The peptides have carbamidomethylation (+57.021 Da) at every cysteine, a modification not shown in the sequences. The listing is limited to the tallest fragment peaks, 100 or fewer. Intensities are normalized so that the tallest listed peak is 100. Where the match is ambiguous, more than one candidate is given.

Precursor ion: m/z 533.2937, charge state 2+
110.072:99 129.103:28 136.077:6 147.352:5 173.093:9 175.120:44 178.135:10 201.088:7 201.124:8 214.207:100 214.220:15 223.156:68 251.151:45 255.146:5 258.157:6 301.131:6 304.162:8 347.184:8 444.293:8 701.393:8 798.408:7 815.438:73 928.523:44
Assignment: HLNQEVAVR
Estimated probability: 99%
Competing matches: n/a
Mods: none
Molecular formula: C45H76N16O14
Calculated mass: 1064.5727 Da
Mass error: +0.1 ppm
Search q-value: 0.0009
Protein: Cytochrome c oxidase assembly protein COX18, mitochondrial (COX18, Q8N8Q8)
Residues: 125-133
Species: Homo sapiens
Order taken from the database: Q4-E5, V6-V8
Identified fragments: 110.072 = immonium H | 175.120 = y1 | 223.156 = a2 | 251.151 = b2 | 347.184 = b3-H2O | 444.293 = y4 | 701.393 = y6 | 798.408 = y7-NH3 | 815.438 = y7 | 928.523 = y8

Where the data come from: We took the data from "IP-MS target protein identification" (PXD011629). Experimental condition: material: SDS-PAGE gel band of immunoprecipitate; treatment: immunoprecipitation with monoclonal antibody; extract: antibody pull-down, in-gel digest. Proteolysis was carried out with trypsin. Fragmentation: HCD.